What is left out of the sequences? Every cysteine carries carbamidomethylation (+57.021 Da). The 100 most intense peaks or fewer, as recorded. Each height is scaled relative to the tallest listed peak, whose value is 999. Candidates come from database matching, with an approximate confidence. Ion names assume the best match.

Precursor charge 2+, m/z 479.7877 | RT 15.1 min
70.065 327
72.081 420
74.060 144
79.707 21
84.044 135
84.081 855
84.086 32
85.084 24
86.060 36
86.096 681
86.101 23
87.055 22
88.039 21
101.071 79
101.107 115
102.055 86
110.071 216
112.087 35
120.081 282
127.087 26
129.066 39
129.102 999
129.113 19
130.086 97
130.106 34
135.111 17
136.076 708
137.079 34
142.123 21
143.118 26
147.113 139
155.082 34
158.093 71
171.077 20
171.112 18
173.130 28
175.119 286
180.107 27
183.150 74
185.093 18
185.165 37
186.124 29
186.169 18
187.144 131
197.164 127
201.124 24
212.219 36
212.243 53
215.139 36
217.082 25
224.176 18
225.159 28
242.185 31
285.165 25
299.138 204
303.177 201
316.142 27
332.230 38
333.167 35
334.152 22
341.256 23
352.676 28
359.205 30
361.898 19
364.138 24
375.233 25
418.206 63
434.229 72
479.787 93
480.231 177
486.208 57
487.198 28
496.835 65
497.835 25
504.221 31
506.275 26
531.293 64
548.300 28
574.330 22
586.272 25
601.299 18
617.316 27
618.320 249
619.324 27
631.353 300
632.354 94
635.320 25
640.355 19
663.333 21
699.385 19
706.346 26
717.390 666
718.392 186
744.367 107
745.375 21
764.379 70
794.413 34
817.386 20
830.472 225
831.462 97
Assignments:
m/z 175.119: y1
m/z 303.177: y2
m/z 418.206: y3
m/z 531.293: y4
m/z 618.320: y5
m/z 717.390: y6
m/z 359.205: y6++
m/z 830.472: y7
m/z 242.185: b2
m/z 341.256: b3
m/z 158.093: y1-NH3
m/z 285.165: y2-H2O
m/z 601.299: y5-NH3
m/z 699.385: y6-H2O
m/z 224.176: b2-H2O
m/z 225.159: b2-NH3
m/z 101.107: a1
m/z 479.787: precursor++
m/z 72.081: immonium V
m/z 84.044: immonium Q-NH3
m/z 84.081: immonium K-NH3
m/z 86.096: immonium L/I
m/z 88.039: immonium D
m/z 101.071: immonium Q
m/z 112.087: immonium R-NH3
m/z 129.113: immonium R
m/z 85.084: immonium K-NH3 13C
m/z 619.324: y5 13C
m/z 718.392: y6 13C
Assignment: KLVSIDQR - 75%
Neutral mass: 957.561 Da

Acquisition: The sample is from Homo sapiens. The enzyme used for digestion was trypsin. Instrument: Q Exactive HF (fragmentation by HCD).